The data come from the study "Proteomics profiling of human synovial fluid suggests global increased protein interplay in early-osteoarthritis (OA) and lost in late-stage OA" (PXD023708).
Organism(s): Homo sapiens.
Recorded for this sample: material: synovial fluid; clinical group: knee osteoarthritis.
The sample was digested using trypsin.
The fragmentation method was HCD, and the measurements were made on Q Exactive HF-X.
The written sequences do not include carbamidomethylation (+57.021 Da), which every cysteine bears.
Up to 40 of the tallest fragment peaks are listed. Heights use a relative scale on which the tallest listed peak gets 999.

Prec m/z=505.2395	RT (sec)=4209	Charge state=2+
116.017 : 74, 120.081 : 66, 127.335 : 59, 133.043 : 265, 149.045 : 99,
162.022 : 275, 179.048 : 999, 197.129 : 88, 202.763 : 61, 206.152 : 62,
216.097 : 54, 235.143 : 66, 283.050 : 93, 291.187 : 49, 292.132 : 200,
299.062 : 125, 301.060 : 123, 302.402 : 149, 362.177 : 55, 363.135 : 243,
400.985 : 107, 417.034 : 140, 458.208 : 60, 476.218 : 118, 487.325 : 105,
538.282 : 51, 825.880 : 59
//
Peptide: NTM(+15.99)ILEIC
P(correct): 0.99
Mods: oxidation on M3; Chemical formula: C41H72N10O15S2; Calculated mass: 1008.4620 Da; Matched intensity: 52%; Precursor neutral mass: 1008.464 Da; Order not shown by the fragments: N1-T2, L5-E6
Explained peaks:
179.048: y1
133.043: C(cam) immonium
363.135: b3
292.132: y2
476.218: b4
458.208: b4-H2O
362.177: int TM(+15.99)I
216.097: b2